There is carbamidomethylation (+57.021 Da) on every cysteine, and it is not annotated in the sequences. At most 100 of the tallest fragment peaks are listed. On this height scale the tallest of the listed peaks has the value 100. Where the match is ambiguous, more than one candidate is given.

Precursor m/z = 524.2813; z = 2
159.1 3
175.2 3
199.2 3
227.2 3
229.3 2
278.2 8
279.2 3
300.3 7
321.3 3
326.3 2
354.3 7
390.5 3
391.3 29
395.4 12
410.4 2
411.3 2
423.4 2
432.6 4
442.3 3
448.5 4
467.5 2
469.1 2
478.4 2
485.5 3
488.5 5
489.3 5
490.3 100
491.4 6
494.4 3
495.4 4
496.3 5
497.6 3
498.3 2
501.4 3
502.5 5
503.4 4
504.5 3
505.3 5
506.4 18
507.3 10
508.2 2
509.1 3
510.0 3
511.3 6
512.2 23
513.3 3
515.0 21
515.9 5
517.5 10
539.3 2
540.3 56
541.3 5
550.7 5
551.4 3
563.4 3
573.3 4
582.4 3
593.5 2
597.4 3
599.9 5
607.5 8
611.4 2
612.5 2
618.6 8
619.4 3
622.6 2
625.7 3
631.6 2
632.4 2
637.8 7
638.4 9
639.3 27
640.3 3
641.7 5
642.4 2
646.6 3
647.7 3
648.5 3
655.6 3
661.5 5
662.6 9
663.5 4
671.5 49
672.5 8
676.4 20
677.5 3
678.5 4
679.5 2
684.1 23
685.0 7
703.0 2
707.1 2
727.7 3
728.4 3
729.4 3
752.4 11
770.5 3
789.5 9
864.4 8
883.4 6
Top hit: EELWVIMK (almost certain)
Modifications: none
Molecular formula: C49H78N10O13S
Calculated monoisotopic mass: 1046.5471 Da
Order not fixed by the main ion series: M7-K8
Peaks accounted for: Imm-W (159.1), y2 (278.2), b3-H2O (354.3), y3 (391.3), y6++ (395.4), y4 (490.3), y4 13C (491.4), b4-H2O (540.3), b4-H2O 13C (541.3), b5-H2O (639.3), b5-H2O 13C (640.3), y5 (676.4), y5 13C (677.5), b6-H2O (752.4), b6 (770.5), y6 (789.5)

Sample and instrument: The sample comes from Magallana gigas. The sample: material: gill mitochondria; extract: phosphoprotein-enriched mitochondrial proteins. Proteolysis: trypsin. Fragments were measured at unit resolution, so match them within 0.5 m/z.